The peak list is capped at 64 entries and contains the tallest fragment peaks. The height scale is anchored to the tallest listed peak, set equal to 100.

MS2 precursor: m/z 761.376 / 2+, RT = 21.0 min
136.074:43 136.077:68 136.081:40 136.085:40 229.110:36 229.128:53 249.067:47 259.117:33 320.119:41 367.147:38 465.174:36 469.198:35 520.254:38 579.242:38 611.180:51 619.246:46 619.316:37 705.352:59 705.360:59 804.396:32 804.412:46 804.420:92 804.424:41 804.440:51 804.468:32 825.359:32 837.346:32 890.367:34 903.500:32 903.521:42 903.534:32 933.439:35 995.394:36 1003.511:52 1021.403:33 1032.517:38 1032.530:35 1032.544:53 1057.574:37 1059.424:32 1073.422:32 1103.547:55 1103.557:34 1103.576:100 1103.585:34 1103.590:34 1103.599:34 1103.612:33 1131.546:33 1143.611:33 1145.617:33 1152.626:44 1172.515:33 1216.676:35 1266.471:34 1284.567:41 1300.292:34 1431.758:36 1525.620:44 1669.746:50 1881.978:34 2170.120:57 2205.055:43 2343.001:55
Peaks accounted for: 249.067 is y2 | 619.246 is y6 | 705.360 is b7 | 804.424 is b8 | 903.500 is b9 | 1032.530 is b10 | 1103.576 is b11 | 1216.676 is b12
Sequence: VGKSADFVVEAIGDD 0.90
Molecular formula: C66H104N16O25 | Theoretical neutral mass: 1520.7359 Da | Intensity explained: 15% | Backbone bonds with an ion: 7 of 14 | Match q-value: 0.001 | Species: Homo sapiens

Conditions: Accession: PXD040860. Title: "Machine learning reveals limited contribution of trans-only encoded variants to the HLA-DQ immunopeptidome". The material is from Homo sapiens. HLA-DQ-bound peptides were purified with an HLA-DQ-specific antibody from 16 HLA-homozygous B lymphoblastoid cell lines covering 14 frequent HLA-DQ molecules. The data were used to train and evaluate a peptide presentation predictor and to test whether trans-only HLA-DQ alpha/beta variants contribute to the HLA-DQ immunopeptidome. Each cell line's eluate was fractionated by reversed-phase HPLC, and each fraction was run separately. Protease: none. Recorded on TripleTOF 5600.